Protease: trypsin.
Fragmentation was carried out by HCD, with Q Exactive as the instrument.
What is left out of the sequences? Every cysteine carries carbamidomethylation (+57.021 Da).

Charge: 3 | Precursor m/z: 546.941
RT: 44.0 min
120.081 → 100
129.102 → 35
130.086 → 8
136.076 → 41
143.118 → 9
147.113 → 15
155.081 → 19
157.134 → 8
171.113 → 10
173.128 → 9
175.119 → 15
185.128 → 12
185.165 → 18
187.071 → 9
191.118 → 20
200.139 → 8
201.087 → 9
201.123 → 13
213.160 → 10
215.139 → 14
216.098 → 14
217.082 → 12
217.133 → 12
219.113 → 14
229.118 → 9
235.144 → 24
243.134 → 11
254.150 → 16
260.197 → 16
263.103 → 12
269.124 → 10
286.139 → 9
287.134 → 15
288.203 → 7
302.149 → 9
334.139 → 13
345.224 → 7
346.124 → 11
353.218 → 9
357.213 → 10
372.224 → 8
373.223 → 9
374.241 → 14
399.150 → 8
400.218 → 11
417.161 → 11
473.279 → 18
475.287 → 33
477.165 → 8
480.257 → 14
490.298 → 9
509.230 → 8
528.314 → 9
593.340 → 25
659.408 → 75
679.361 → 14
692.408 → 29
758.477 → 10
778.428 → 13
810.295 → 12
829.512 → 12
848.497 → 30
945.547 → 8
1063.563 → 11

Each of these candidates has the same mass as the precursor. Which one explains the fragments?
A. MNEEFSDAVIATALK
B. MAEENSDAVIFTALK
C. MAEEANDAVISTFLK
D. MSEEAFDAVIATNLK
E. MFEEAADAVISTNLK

Which one? D, MSEEAFDAVIATNLK.

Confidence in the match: 99%
Fragment matches:
| m/z | ion |
|---|---|
| 120.081 | immonium F |
| 129.102 | y1-H2O |
| 130.086 | y1-NH3 |
| 147.113 | y1 |
| 260.197 | y2 |
| 269.124 | ATN-H2O internal |
| 286.139 | DAV internal |
| 287.134 | ATN internal |
| 334.139 | AFD internal |
| 346.124 | SEE internal |
| 357.213 | y3-NH3 |
| 374.241 | y3 |
| 400.218 | IATN internal |
| 417.161 | SEEA internal |
| 475.287 | y4 |
| 477.165 | b4 |
| 528.314 | y5-H2O |
| 659.408 | y6 |
| 758.477 | y7 |
| 810.295 | b7 |
| 829.512 | y8 |